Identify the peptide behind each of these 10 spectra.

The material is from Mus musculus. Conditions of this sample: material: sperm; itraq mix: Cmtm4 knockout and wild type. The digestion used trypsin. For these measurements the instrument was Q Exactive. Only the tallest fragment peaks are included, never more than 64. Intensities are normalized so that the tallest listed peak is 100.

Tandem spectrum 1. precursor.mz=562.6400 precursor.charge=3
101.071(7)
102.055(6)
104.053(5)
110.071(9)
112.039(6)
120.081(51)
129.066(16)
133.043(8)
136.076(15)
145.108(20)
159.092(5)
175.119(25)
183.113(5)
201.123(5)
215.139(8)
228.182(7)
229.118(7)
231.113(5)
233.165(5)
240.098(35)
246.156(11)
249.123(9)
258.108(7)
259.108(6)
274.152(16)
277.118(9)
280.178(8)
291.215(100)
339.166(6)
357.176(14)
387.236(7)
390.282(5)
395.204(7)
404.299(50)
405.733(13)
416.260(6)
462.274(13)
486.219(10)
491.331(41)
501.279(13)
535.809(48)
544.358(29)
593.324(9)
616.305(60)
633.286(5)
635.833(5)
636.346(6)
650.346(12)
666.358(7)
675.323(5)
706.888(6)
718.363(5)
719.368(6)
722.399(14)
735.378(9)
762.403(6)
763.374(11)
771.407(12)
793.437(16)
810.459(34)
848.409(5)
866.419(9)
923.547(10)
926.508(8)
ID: (+144.10)-ELNVM(+15.99)FIETSAK(+144.10)
Reliability: strong
Molecular formula: C69[13C]6H124N16[15N]2O23S
Calculated monoisotopic mass: 1684.8949 Da
Intensity explained: 27%
Identified fragments: y1 at 291.22 | imm(F) at 120.08 | cleaved tag at 145.11 | b1 at 274.15 | b3 at 501.28 | y10^2 at 650.35 | a1 at 246.16 | y9^2 at 593.32 | b2 at 387.24 | y11^2 at 706.89 | imm(E) at 102.06 | imm(M) at 104.05

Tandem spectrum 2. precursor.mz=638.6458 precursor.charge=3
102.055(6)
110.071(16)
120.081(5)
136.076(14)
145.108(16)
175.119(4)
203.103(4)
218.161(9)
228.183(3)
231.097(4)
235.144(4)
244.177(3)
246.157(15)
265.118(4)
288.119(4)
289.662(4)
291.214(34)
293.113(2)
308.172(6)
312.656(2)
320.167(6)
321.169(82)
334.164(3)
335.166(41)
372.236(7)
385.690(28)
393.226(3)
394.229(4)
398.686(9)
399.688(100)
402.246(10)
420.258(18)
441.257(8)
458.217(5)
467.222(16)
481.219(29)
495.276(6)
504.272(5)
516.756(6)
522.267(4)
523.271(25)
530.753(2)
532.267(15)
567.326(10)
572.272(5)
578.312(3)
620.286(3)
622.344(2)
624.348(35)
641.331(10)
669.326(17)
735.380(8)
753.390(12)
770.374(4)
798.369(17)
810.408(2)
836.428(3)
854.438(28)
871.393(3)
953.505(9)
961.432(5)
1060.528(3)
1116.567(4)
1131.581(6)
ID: (+144.10)-VQC(+57.02)HEYVTEGFEK(+144.10)
Reliability: very strong
Molecular formula: C79[13C]6H128N20[15N]2O26S
Calculated monoisotopic mass: 1912.9233 Da
Intensity explained: 65%
Identified fragments: b5^2 at 399.69 | b4^2 at 335.17 | y4 at 624.35 | y1 at 291.21 | b6^2 at 481.22 | y6 at 854.44 | y2 at 420.26 | b4 at 669.33 | b5 at 798.37 | cleaved tag at 145.11 | imm(H) at 110.07 | b3 at 532.27 | imm(Y) at 136.08 | y5 at 753.39 | y3 at 567.33 | a4 at 641.33 | y2-H2O at 402.25 | y7 at 953.51 | y5-H2O at 735.38 | b2 at 372.24 | imm(E) at 102.06 | a3 at 504.27 | b8-H2O^2 at 572.27 | b6 at 961.43 | imm(F) at 120.08 | y8 at 1116.57 | internal TE at 231.10 | internal TE-CO at 203.10 | internal TEG at 288.12 | a5 at 770.37 | internal EY-CO at 265.12 | y6-H2O at 836.43 | b1 at 244.18 | b7^2 at 530.75 | internal EY at 293.11

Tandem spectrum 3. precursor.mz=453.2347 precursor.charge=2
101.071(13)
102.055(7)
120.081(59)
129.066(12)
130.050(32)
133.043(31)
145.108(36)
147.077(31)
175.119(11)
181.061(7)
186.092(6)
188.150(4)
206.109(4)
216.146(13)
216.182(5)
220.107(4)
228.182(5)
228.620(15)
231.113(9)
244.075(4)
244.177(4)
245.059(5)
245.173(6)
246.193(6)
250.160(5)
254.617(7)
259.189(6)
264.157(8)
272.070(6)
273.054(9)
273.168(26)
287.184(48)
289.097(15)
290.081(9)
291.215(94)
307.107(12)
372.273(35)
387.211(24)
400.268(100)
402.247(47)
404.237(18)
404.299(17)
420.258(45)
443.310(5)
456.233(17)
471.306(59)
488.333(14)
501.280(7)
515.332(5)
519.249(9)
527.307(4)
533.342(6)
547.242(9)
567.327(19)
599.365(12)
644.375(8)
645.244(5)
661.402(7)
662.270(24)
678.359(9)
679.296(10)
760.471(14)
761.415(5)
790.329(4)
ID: (+144.10)-AALAQC(+57.02)Q
Reliability: very strong
Molecular formula: C34[13C]3H64N11[15N]O12S
Calculated monoisotopic mass: 904.4558 Da
Intensity explained: 43%
Identified fragments: b3 at 400.27 | b4 at 471.31 | b2 at 287.18 | cleaved tag at 145.11 | a3 at 372.27 | y1-NH3 at 130.05 | imm(C(cam)) at 133.04 | y1 at 147.08 | y2-H2O at 289.10 | imm(Q) at 101.07 | b1 at 216.15 | y2 at 307.11 | y1-H2O at 129.07 | b5 at 599.37 | y2-NH3 at 290.08 | a2 at 259.19 | a4 at 443.31 | a1 at 188.15

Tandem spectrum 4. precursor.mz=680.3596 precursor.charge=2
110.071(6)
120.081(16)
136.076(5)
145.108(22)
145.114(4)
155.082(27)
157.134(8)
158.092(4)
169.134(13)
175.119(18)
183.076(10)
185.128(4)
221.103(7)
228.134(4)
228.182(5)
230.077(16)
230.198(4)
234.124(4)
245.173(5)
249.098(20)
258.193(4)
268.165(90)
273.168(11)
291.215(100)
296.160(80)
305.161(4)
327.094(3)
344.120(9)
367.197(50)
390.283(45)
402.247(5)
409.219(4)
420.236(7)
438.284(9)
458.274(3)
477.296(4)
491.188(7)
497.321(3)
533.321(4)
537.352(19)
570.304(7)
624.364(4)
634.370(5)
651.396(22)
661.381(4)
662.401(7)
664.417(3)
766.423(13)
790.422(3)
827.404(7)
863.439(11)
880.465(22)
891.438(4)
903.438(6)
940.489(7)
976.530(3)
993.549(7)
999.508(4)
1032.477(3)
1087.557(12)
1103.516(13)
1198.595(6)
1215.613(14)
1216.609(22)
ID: (+144.10)-QFIQEFTFR
Reliability: strong
Molecular formula: C62[13C]3H94N15[15N]O16
Calculated monoisotopic mass: 1358.7105 Da
Intensity explained: 15%
Identified fragments: cleaved tag at 145.11 | y1 at 175.12 | imm(F) at 120.08 | y8 at 1087.56 | b1 at 273.17 | y7 at 940.49 | y6 at 827.40 | b2 at 420.24 | y4 at 570.30 | a1 at 245.17 | y1-NH3 at 158.09 | y2-NH3 at 305.16 | b3 at 533.32 | b4 at 661.38 | b5 at 790.42

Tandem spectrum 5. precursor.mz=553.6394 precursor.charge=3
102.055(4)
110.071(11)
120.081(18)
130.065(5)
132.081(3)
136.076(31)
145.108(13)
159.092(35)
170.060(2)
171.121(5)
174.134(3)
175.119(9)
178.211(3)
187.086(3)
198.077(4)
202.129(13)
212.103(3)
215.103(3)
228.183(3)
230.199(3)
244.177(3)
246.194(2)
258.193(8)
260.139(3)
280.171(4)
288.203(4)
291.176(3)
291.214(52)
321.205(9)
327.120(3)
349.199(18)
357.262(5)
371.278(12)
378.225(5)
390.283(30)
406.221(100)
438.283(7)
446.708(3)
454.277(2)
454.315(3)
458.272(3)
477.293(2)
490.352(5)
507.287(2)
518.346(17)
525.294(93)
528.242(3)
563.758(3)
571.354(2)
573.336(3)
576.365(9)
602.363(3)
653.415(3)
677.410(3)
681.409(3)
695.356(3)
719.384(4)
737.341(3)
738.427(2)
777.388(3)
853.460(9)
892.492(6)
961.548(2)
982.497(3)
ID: (+144.10)-IIFYGDETWVK(+144.10)
Reliability: very strong
Molecular formula: C75[13C]6H119N15[15N]2O20
Calculated monoisotopic mass: 1657.8959 Da
Intensity explained: 41%
Identified fragments: y1 at 291.21 | imm(W) at 159.09 | imm(Y) at 136.08 | y2 at 390.28 | imm(F) at 120.08 | b3 at 518.35 | cleaved tag at 145.11 | b2 at 371.28 | b6 at 853.46 | y3 at 576.37 | b1 at 258.19 | a3 at 490.35 | imm(E) at 102.06 | y3-NH3^2 at 280.17 | a4 at 653.42 | a1 at 230.20 | b7 at 982.50 | b4 at 681.41 | y4 at 677.41 | b5 at 738.43

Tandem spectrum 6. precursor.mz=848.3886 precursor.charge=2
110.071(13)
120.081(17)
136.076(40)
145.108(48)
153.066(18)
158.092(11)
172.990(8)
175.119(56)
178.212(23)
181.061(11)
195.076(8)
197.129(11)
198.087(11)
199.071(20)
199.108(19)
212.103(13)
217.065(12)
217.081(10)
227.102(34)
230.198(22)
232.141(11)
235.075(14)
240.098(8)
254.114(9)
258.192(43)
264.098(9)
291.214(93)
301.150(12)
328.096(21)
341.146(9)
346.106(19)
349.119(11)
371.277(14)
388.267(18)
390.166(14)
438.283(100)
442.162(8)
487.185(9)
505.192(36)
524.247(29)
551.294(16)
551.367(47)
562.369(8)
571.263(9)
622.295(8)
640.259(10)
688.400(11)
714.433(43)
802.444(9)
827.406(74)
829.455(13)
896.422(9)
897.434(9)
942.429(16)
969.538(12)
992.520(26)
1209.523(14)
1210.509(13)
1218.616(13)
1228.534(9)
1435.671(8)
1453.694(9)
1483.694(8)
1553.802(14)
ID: (+42.01)-SSM(+15.99)NPEYDYLFK(+144.10)
Reliability: very strong
Molecular formula: C74[13C]3H110N15[15N]O25S
Calculated monoisotopic mass: 1694.7620 Da
Intensity explained: 44%
Identified fragments: y2 at 438.28 | y1 at 291.21 | cleaved tag at 145.11 | y3 at 551.37 | y4 at 714.43 | imm(Y) at 136.08 | internal PEYD at 505.19 | y6 at 992.52 | b2-H2O at 199.07 | b3-H2O at 346.11 | imm(F) at 120.08 | internal PEY at 390.17 | y5 at 829.46 | y8 at 1218.62 | internal SM(+15.99)N at 349.12 | b2 at 217.08 | b6-CH4SO at 640.26 | internal NPE at 341.15 | internal YDY at 442.16

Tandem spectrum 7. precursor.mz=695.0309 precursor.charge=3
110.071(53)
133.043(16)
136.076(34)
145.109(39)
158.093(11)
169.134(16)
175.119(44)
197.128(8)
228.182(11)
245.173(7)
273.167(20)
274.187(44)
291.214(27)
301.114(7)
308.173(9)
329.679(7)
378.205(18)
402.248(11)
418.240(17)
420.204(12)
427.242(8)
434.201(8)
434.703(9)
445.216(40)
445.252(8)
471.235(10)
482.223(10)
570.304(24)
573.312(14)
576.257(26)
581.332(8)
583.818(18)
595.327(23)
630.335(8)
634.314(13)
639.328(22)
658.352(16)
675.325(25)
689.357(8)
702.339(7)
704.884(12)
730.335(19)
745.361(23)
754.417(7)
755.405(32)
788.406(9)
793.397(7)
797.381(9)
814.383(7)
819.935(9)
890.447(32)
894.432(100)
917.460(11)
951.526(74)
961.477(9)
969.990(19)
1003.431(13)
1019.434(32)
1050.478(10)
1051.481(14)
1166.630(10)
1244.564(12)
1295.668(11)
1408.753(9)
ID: (+144.10)-QGDMVLEK(+144.10)PYSEATAR
Reliability: very strong
Molecular formula: C84[13C]6H147N23[15N]2O29S
Calculated monoisotopic mass: 2082.0659 Da
Intensity explained: 45%
Identified fragments: y8 at 894.43 | y1 at 175.12 | b3 at 445.22 | cleaved tag at 145.11 | imm(Y) at 136.08 | b4 at 576.26 | b5 at 675.33 | b8^2 at 595.33 | y10-H2O^2 at 639.33 | b1 at 273.17 | y9^2 at 583.82 | y4 at 418.24 | y6 at 634.31 | y11^2 at 704.88 | y10 at 1295.67 | y1-NH3 at 158.09 | b7 at 917.46 | internal EK(+144.10) at 402.25 | y9 at 1166.63 | y7 at 797.38 | y13^2 at 819.94 | b6 at 788.41 | y11 at 1408.75 | precursor-NH3^3 at 689.36 | y12^2 at 754.42 | a1 at 245.17

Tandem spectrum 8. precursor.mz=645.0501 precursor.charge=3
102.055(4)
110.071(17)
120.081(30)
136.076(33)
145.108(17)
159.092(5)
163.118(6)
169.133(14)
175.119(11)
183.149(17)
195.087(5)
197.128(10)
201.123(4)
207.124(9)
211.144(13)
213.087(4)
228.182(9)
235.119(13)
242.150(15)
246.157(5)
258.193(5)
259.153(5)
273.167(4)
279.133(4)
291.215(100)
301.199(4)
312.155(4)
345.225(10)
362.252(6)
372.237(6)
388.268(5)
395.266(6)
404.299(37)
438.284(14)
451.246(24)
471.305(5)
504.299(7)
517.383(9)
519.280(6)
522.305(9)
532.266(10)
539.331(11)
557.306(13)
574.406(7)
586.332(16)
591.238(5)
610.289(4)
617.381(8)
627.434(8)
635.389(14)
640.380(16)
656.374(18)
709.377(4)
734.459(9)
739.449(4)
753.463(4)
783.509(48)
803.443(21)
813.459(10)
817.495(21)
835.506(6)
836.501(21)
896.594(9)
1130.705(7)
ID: (+144.10)-LYTLVTYVPVTTFK(+144.10)
Reliability: very strong
Molecular formula: C89[13C]6H149N17[15N]2O23
Calculated monoisotopic mass: 1932.1216 Da
Intensity explained: 40%
Identified fragments: y1 at 291.22 | imm(Y) at 136.08 | imm(F) at 120.08 | b6-H2O at 817.50 | y6 at 836.50 | cleaved tag at 145.11 | y4 at 640.38 | y2 at 438.28 | b4 at 635.39 | y3 at 539.33 | b5 at 734.46 | b3 at 522.31 | b4-H2O at 617.38 | b3-H2O at 504.30 | b6 at 835.51 | b1 at 258.19 | y5 at 739.45

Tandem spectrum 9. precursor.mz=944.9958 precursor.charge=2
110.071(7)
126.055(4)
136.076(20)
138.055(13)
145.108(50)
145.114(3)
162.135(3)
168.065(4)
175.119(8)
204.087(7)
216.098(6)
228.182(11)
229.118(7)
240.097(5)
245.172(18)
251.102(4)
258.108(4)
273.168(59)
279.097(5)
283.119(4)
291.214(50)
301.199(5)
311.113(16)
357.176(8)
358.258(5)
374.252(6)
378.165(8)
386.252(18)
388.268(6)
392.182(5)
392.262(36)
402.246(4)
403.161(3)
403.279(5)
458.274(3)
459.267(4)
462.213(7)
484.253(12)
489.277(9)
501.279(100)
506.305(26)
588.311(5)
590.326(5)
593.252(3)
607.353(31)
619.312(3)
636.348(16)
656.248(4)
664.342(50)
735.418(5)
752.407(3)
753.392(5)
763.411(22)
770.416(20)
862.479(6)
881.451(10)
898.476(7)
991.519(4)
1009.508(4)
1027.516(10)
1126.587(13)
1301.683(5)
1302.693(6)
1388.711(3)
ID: (+144.10)-QIDYVVEQYTNTK(+144.10)
Reliability: very strong
Molecular formula: C79[13C]6H133N19[15N]2O27
Calculated monoisotopic mass: 1887.9822 Da
Intensity explained: 82%
Identified fragments: b3 at 501.28 | b1 at 273.17 | cleaved tag at 145.11 | y1 at 291.21 | b4 at 664.34 | y2 at 392.26 | y4 at 607.35 | y3 at 506.31 | b5 at 763.41 | y5 at 770.42 | imm(Y) at 136.08 | a1 at 245.17 | b2 at 386.25 | a4 at 636.35 | y8 at 1126.59 | b3-NH3 at 484.25 | y7 at 1027.52 | y6-NH3 at 881.45 | y3-NH3 at 489.28 | internal DYV at 378.17 | internal VEQ at 357.18 | internal ID at 229.12 | y6 at 898.48 | b6 at 862.48 | internal TN at 216.10 | y2-H2O at 374.25 | internal IDY at 392.18 | internal DY at 279.10 | internal EQ-H2O at 240.10 | y5-NH3 at 753.39 | y4-NH3 at 590.33 | a2 at 358.26 | a5 at 735.42 | internal EQ at 258.11 | b7 at 991.52 | y7-H2O at 1009.51 | internal DY-CO at 251.10 | y10 at 1388.71 | y5-H2O at 752.41

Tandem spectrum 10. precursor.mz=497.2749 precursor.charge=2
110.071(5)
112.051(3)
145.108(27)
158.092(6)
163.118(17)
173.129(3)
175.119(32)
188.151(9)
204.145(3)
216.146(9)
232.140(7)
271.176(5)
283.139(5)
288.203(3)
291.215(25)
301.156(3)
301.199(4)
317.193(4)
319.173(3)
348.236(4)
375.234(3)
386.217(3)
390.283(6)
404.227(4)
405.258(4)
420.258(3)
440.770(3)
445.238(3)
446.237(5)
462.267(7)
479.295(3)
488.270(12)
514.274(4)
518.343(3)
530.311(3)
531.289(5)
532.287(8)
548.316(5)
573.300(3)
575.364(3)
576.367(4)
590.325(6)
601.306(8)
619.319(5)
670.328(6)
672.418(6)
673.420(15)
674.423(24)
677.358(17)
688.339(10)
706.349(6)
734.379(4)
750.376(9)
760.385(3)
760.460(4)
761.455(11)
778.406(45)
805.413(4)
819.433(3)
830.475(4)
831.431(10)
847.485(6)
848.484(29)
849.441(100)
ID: (+144.10)-ATSQSSIR
Reliability: very strong
Molecular formula: C37[13C]3H72N13[15N]O15
Calculated monoisotopic mass: 992.5373 Da
Intensity explained: 40%
Identified fragments: y7 at 778.41 | y1 at 175.12 | cleaved tag at 145.11 | y6 at 677.36 | precursor-H2O^2 at 488.27 | b6-H2O at 688.34 | a1 at 188.15 | b1 at 216.15 | b4 at 532.29 | b5-H2O at 601.31 | y4 at 462.27 | y5 at 590.33 | y1-NH3 at 158.09 | b6 at 706.35 | b5 at 619.32 | y2-NH3 at 271.18 | b4-H2O at 514.27 | b2 at 317.19 | b3 at 404.23 | y5-NH3 at 573.30 | b3-H2O at 386.22 | y3 at 375.23 | y2 at 288.20 | y4-NH3 at 445.24 | b7 at 819.43